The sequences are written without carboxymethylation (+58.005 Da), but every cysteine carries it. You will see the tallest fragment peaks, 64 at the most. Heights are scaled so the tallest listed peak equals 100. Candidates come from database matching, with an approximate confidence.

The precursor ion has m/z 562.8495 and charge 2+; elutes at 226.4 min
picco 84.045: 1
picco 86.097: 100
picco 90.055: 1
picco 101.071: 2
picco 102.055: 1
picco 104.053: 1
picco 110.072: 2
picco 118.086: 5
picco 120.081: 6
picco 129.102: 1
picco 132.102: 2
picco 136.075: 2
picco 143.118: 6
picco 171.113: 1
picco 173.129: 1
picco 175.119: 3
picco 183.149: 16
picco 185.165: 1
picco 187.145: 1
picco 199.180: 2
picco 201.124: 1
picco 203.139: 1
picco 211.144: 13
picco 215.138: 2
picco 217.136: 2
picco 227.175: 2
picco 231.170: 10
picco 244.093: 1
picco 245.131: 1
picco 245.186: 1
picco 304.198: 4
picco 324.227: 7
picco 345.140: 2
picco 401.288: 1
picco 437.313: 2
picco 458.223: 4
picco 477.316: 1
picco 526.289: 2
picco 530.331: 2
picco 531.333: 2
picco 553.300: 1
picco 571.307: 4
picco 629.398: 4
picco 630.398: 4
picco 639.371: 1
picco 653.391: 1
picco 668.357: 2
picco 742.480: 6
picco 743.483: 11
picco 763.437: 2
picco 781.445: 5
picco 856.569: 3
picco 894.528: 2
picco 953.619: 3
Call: LTDQLPLIIV
Conf.: 0.99
Molecular formula: C53H93N11O15
Monoisotopic mass: 1123.6853 Da
Explained intensity: 70%
Backbone bonds with an ion: 7 of 9
Cleavage: one end was not made by the enzyme
Residues the ladder does not order: L1-T2, D3-Q4
Marked peaks: 84.045 = Q-NH3 immonium, 86.097 = L/I immonium, 101.071 = Q immonium, 118.086 = y1, 183.149 = internal LP-CO, 187.145 = a2, 199.180 = internal LI-CO, 211.144 = internal LP, 215.138 = b2, 227.175 = internal LI, 231.170 = y2, 244.093 = internal DQ, 324.227 = internal LPL, 345.140 = internal TDQ, 437.313 = internal LPLI, 458.223 = b4, 553.300 = b5-H2O, 571.307 = b5, 668.357 = b6, 763.437 = b7-H2O, 781.445 = b7, 894.528 = b8

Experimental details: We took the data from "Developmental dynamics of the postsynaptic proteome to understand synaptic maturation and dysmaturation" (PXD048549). The study covers Callithrix jacchus and Mus musculus. Experimental condition: health: normal; time: adult; extract: postsynaptic density fraction. Enzyme used for proteolysis: trypsin. Run on Q Exactive HF-X, fragmented with HCD.